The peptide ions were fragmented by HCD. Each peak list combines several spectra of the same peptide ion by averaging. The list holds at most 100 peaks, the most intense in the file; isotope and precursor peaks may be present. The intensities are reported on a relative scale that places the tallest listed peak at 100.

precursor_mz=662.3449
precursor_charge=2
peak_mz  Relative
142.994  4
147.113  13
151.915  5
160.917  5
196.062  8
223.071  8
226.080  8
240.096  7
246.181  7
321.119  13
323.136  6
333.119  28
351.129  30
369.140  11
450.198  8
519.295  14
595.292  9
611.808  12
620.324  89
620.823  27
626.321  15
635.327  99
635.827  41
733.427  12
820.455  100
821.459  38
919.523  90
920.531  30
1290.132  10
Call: NQVSLTC[+57.0215]LVK[+162.0528]
Probability correct: 0.60
Runners-up: n/a
Peak labels:
- 226.080: b2-NH3
- 626.321: b6-NH3